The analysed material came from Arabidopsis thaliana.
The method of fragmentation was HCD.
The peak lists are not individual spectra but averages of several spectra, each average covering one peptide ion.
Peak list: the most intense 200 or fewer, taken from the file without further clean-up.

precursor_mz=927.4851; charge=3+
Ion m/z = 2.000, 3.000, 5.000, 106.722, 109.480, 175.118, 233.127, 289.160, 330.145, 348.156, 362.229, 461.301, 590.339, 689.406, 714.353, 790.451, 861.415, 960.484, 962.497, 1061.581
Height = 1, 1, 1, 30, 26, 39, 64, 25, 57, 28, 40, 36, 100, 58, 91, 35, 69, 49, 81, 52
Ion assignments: y1 (175.118) | y2 (289.160) | y6 (714.353) | y7 (861.415) | y8 (960.484) | b1 (362.229) | b2 (461.301) | b3 (590.339) | b4 (689.406) | b5 (790.451) | b7 (962.497) | b8 (1061.581) | PYS-H2O internal (330.145) | PYS internal (348.156)
Candidate: (+304.21)-GVEVTN(+0.98)GVVEAPYSIVFPQAENR
Certainty: 99%
Also possible: none in contention
PTMs: an iTRAQ 8-plex tag on the N-terminus and deamidation on N6 | Molecular formula: C117[13C]7H194N31[15N]O40 | Explained intensity: 86% | Backbone bonds with an ion: 12 of 22 | Protein match: Ornithine transcarbamylase, chloroplastic (OTC, O50039) | Residues: 339-361 | Protein's organism: Arabidopsis thaliana | Stretches of unproven order: N6-G7, V9-I15, P18-E21